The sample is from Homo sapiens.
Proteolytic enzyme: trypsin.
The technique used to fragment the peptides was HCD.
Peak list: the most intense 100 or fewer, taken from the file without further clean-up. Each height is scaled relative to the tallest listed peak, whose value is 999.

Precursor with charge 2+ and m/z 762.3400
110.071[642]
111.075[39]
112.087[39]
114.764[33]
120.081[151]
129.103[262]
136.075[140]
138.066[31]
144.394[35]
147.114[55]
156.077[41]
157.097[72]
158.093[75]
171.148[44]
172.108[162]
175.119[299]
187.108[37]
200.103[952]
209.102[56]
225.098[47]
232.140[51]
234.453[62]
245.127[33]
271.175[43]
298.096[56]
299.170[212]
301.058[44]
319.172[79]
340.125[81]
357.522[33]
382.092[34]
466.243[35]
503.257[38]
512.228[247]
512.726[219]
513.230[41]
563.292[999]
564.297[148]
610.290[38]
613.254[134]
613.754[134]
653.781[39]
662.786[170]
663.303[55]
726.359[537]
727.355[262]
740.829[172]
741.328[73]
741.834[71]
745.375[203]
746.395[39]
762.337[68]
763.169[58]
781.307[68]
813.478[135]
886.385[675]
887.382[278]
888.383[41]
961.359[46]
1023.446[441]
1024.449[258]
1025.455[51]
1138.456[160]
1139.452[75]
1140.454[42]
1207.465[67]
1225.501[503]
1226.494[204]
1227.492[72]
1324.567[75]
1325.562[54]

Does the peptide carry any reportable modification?
Yes. On the peptide: carbamylation on the N-terminus and carbamidomethylation on C7.

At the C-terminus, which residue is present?
Arginine, i.e. R.

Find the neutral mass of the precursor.
That works out to 1522.665 Da: (m/z − 1.00728) × 2.

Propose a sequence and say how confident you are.
(+43.01)-GVVSDHC(+57.02)YPFSGR [99%]

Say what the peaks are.
110.071  Imm-H
111.075  Imm-H M+1
112.087  Imm-R-NH3
120.081  Imm-F
136.075  Imm-Y
158.093  y1-NH3
172.108  a2
175.119  y1
187.108  internal VS
200.103  b2
232.140  y2
245.127  internal PF
271.175  a3
298.096  internal HC(+57.02)
299.170  b3
319.172  y3
340.125  internal SDH
466.243  y4
512.228  y8++
512.726  y8++ M+1
513.230  y8++ M+2
563.292  y5
564.297  y5 M+1
613.254  y10++
613.754  y10++ M+1
653.781  y11-H2O++
662.786  y11++
726.359  y6
727.355  y6 M+1
762.337  prec++
886.385  y7
887.382  y7 M+1
888.383  y7 M+2
1023.446  y8
1024.449  y8 M+1
1025.455  y8 M+2
1225.501  y10
1226.494  y10 M+1
1227.492  y10 M+2
1324.567  y11
1325.562  y11 M+1

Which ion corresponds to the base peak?
The ion y5 gives the peak at m/z 563.292; it corresponds to the last 5 residues (PFSGR), charge 1+.